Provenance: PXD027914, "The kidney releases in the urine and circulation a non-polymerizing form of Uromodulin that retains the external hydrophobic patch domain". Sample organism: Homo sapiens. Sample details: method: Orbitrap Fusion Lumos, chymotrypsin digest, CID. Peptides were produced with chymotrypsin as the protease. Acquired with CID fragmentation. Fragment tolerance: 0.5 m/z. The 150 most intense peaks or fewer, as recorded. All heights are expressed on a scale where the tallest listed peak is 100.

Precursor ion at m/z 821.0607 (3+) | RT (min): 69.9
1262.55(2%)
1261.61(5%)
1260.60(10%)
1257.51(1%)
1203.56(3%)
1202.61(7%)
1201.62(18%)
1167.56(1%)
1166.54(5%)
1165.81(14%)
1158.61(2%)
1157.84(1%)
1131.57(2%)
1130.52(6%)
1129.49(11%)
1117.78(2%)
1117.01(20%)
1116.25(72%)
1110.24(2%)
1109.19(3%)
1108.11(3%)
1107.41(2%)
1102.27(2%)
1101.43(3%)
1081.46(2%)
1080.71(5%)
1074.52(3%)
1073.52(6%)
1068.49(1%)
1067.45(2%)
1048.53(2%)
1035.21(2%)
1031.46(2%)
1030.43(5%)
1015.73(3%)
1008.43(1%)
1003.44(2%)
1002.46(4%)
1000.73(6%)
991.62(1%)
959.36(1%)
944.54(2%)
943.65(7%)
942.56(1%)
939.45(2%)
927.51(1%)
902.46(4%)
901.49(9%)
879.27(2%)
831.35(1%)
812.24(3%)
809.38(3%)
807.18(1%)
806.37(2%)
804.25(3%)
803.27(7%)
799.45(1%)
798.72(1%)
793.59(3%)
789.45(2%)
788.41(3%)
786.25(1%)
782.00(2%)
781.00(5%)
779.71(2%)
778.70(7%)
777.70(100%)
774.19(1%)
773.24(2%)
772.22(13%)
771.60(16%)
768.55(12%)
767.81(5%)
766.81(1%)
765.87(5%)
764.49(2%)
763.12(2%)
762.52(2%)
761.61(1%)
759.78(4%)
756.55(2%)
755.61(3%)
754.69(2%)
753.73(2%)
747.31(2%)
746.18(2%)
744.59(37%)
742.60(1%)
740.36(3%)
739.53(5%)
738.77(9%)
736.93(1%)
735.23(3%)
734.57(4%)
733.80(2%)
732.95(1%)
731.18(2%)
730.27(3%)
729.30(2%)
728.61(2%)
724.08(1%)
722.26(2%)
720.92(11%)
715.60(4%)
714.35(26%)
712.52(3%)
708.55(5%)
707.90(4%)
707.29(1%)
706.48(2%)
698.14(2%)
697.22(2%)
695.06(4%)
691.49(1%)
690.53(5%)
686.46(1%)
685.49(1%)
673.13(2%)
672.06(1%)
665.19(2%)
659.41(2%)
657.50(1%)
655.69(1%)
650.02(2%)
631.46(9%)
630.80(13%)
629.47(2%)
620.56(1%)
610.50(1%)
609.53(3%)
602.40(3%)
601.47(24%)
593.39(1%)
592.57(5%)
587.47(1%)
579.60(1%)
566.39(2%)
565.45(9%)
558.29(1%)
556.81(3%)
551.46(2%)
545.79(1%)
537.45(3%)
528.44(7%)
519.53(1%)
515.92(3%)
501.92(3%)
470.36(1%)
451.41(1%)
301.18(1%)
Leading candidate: KNWETEITAQPDGGKTENC[Carbamidomethyl]AVL [0.99]
Modifications: carbamidomethylation on C19
Molecular formula: C104H165N29O38S
Calculated monoisotopic mass: 2460.1591 Da
Precursor mass error: +0.5 ppm
Backbone bonds with an ion: 7 of 21
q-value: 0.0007
Labelled peaks: {"601.47": "b10^2+", "630.80": "y12^2+", "720.92": "b19^3+", "744.59": "b20^3+", "777.70": "b21^3+", "781.00": "y15^2+", "901.49": "b7", "902.46": "b7 13C", "1002.46": "b8", "1003.44": "b8 13C", "1073.52": "b9", "1074.52": "b9 13C", "1116.25": "b20^2+", "1165.81": "b21^2+", "1201.62": "b10", "1202.61": "b10 13C", "1260.60": "y12", "1261.61": "y12 13C"}